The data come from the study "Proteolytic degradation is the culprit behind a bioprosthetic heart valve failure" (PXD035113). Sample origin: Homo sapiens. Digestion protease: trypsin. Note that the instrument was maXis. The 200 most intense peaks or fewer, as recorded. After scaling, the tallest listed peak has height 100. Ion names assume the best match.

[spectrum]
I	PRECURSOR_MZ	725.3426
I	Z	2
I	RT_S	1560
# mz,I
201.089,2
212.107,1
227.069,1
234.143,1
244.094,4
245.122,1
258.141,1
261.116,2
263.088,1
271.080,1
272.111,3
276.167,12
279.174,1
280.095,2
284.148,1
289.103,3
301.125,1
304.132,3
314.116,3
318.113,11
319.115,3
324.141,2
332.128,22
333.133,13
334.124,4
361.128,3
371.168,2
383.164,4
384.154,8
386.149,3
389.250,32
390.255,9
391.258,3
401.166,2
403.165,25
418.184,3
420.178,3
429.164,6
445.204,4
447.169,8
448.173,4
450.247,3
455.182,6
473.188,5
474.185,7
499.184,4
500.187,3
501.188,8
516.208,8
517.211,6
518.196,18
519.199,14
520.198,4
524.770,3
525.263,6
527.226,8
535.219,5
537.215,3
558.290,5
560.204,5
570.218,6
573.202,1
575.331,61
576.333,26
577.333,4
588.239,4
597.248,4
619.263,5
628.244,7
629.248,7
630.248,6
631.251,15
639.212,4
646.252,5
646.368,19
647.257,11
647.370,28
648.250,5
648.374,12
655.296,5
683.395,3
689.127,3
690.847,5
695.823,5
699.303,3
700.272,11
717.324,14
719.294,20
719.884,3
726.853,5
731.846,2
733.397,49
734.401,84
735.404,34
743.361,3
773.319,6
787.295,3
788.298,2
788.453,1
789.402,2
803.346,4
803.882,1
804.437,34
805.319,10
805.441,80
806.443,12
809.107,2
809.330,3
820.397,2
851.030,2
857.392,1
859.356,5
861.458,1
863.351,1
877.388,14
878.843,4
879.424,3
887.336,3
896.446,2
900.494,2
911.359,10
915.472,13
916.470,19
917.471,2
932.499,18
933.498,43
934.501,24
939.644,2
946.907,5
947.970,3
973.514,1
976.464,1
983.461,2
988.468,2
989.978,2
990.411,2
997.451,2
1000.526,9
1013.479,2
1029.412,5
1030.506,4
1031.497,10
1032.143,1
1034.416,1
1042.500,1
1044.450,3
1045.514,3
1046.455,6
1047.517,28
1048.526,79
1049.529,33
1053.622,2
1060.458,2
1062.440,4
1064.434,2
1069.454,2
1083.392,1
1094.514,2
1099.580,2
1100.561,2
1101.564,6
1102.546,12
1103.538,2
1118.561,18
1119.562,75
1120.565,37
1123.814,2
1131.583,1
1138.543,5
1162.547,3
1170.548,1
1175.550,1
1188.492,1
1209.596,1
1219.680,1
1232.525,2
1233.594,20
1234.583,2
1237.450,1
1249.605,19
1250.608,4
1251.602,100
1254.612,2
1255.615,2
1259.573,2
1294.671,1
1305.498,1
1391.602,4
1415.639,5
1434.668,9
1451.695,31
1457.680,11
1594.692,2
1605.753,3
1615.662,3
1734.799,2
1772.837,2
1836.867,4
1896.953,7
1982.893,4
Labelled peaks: {"276.167": "y2 +TR", "389.250": "y3 +L", "575.331": "y4 +W", "646.368": "y5 +A", "733.397": "y6 +S", "804.437": "y7 +A", "932.499": "y8 +Q", "1047.517": "y9 +D", "1118.561": "y10 +A", "1249.605": "y11 +M", "201.089": "b2 +AE", "332.128": "b3 +M", "403.165": "b4 +A", "518.196": "b5 +D", "646.252": "b6 +Q", "915.472": "y8-NH3", "1030.506": "y9-NH3", "314.116": "b3-H2O", "628.244": "b6-H2O", "787.295": "b8-NH3", "304.132": "a3", "318.113": "MAD internal", "319.115": "MAD internal M+1", "390.255": "y3 M+1", "391.258": "y3 M+2", "576.333": "y4 M+1", "577.333": "y4 M+2", "788.298": "b8-NH3 M+1", "1250.608": "y11 M+1"}
Peptide call: AEMADQASAWLTR (prob. 0.99)
PTMs: none | Intensity explained: 26% | From protein: Complement C4-A (C4A, P0C0L4) | Position in protein: 1279-1291 | Organism: Homo sapiens | Neutral mass: 1448.671 Da | Residues the ladder does not order: A1-E2, T12-R13